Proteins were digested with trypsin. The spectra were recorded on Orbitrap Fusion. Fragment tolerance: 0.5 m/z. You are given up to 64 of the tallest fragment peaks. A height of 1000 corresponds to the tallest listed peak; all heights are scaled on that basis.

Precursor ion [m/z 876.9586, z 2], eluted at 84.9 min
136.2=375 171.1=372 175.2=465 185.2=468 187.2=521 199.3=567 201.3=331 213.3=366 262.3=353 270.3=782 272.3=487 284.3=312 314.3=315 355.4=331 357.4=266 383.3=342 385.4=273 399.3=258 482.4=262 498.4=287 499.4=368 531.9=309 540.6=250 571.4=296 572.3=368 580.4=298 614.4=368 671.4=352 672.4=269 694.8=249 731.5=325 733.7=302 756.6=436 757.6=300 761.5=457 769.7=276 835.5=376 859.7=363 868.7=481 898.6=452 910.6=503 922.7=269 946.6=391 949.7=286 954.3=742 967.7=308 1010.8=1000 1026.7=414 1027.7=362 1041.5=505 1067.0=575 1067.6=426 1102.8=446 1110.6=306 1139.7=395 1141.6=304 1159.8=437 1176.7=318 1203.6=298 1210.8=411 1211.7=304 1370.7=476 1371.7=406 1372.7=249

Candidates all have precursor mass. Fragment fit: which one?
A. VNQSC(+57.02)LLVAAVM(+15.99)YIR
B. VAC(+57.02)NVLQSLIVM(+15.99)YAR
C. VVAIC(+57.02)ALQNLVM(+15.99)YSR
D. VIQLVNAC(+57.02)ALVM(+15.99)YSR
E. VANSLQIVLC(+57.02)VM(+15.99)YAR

(C)
Count of matched b and y ions: 1 for A, 2 for B, 13 for C, 6 for D and 3 for E.

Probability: 99%
Assignments:
270.3 → b3
199.3 → b2
1370.7 → y11
175.2 → y1
898.6 → y7
1026.7 → y8
1210.8 → y10
1371.7 → y11 isotope
1139.7 → y9
136.2 → imm Y
171.1 → a2
572.3 → y4
614.4 → b6
262.3 → y2
671.4 → y5
383.3 → b4
355.4 → a4
1211.7 → y10 isotope